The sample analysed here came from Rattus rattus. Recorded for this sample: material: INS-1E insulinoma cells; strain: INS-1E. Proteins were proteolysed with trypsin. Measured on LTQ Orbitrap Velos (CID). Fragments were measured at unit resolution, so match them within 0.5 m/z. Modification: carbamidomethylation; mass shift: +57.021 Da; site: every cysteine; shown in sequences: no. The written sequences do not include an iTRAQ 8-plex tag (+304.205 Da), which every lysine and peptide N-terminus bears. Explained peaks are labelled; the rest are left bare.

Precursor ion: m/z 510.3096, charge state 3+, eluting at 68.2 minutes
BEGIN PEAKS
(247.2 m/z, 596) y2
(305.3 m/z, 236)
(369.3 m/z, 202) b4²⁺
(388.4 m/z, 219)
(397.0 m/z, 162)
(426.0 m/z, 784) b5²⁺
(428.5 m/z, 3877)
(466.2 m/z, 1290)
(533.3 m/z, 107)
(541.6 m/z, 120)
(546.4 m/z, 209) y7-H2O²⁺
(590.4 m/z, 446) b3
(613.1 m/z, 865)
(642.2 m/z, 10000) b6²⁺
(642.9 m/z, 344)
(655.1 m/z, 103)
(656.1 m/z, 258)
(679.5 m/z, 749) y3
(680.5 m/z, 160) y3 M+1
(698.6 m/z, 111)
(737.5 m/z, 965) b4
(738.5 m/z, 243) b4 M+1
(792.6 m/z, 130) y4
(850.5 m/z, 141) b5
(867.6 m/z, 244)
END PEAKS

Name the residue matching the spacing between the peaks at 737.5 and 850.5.
Measured gap 113.0 versus residue mass 113.1: a match to leucine or isoleucine (L/I).

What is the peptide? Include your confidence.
{"DIGFIKLD": 0.99}

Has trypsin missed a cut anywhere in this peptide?
1 missed, following K6.